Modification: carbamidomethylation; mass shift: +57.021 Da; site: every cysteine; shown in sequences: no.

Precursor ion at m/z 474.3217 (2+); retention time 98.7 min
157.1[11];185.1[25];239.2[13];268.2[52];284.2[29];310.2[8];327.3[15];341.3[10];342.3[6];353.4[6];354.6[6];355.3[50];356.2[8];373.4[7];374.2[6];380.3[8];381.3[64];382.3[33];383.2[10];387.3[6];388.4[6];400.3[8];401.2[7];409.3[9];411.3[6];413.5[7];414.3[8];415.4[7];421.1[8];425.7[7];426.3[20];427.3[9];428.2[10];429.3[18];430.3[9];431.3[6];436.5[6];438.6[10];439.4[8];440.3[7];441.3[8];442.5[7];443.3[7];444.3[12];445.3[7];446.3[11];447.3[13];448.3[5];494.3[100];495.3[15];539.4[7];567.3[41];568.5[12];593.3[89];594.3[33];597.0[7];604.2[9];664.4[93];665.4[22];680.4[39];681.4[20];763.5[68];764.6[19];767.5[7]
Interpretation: ALVAVLLSR[+6.0201], 99%
Share of listed intensity explained: 67% | Cleavages seen: 7 of 8 | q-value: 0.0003 | Organism: Homo sapiens | Measured neutral mass: 946.629 Da | Stretches of unproven order: A1-L2
Peak assignments: y2 = 268.2 | y3 = 381.3 | y4 = 494.3 | y5 = 593.3 | y6 = 664.4 | y7 = 763.5 | b2 = 185.1 | b3 = 284.2 | b4 = 355.3 | b6 = 567.3 | b7 = 680.4 | b8 = 767.5 | a2 = 157.1 | a6 = 539.4 | b4 M+1 = 356.2 | y4 M+1 = 495.3 | b6 M+1 = 568.5 | y5 M+1 = 594.3 | y6 M+1 = 665.4 | b7 M+1 = 681.4 | y7 M+1 = 764.6

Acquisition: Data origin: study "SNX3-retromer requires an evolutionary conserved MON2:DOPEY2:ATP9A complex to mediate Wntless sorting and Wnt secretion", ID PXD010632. Derived from Homo sapiens. Recorded for this sample: strain: RPE-1; material: cell lysate; extract: GFP nanotrap immunoprecipitation; silac channels: GFP (light), GFP-SNX3 (medium), GFP-SNX12 (heavy). The digesting enzyme was trypsin. Note that the data were acquired on LTQ Orbitrap Velos with CID fragmentation. MS2 resolution: low (0.5 m/z tolerance).